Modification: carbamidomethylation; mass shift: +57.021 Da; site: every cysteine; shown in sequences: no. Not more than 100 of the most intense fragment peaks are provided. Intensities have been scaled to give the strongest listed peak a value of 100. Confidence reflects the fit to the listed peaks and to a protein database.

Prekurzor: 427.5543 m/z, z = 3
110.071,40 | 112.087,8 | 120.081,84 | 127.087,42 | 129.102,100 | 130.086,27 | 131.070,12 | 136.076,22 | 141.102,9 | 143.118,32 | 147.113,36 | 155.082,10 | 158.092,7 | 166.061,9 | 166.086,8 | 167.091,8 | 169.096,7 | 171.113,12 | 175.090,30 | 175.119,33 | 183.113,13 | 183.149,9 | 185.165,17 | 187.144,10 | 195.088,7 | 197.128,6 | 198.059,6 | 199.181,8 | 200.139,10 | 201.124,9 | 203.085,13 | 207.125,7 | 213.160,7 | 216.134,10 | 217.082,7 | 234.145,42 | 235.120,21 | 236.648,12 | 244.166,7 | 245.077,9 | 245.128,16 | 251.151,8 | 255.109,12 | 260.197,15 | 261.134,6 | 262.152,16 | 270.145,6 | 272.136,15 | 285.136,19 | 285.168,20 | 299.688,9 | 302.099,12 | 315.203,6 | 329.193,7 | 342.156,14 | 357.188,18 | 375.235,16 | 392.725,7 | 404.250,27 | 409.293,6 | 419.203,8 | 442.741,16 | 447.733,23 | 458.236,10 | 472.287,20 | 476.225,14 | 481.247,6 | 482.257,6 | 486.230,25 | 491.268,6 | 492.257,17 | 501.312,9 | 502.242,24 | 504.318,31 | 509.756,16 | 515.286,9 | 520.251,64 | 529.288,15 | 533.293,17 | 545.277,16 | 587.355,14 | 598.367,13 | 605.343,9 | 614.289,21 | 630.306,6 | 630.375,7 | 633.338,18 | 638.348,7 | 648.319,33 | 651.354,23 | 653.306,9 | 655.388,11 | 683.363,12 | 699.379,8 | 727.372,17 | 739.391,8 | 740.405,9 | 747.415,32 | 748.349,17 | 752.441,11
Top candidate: DRFTLDEGLSK
Match confidence: 0.99
PTMs: none
Elemental formula: C55H89N15O20
Calculated monoisotopic mass: 1279.6408 Da
Error: +0.2 ppm
Share of listed intensity explained: 35%
Cleavages seen: 8 of 10
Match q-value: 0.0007
Precursor neutral mass: 1279.641 Da
Residues whose order the peaks leave open: D1-R2, G8-L9
Fragment annotation:
129.102,y1-H2O
120.081,imm(F)
520.251,b4
234.145,y2
147.113,y1
648.319,y6
130.086,y1-NH3
404.250,y4
502.242,b4-H2O
633.338,b5
492.257,a4
533.293,y5
272.136,b2
302.099,internal DEG
255.109,b2-NH3
216.134,y2-H2O
515.286,y5-H2O
605.343,a5
419.203,b3
112.087,imm(R-NH3)
630.306,y6-H2O
Probable co-eluting peptide: RAEEAGIPHGAFPLSR, charge 4, m/z 427.73; its peaks: y1 175.119, y2 262.152, b3 357.188, y3 375.235, y4 472.287, b4 486.230, b6 614.289, b7 727.372, y7 747.415

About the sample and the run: Protease for the digest: trypsin. Which instrument and fragmentation? Orbitrap Exploris 480 and HCD.